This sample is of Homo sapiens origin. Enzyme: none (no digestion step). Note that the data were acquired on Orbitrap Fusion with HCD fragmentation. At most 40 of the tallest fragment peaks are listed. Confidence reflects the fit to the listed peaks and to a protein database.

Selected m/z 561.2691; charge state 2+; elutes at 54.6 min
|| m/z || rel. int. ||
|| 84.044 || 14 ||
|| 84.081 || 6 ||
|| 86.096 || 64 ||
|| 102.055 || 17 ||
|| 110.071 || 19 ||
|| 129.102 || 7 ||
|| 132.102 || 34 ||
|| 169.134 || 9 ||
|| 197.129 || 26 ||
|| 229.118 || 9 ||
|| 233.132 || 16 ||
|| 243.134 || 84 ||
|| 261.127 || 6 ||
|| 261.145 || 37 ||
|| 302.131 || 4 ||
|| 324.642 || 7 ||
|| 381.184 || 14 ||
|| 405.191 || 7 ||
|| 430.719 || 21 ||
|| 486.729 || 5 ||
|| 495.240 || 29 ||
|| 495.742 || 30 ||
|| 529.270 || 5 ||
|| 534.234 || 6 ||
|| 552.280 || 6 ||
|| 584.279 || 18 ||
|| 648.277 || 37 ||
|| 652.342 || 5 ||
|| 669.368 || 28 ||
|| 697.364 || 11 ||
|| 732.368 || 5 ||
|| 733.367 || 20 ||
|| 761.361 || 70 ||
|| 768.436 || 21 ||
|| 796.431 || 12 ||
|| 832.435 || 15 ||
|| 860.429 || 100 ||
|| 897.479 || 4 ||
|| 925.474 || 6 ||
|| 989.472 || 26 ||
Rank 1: M[Oxidation]LENYSHLV
Probability: 90%
PTMs: oxidation on M1 | Formula: C49H76N12O16S | Error: +1.2 ppm | Order not fixed by the main ion series: M1-L2, N4-V9
Assigned peaks:
84.04: imm(E-H2O)
86.10: imm(L/I)
102.06: imm(E)
110.07: imm(H)
197.13: b2-CH4SO
233.13: a2
261.13: b2
529.27: prec-CH4SO++
732.37: y6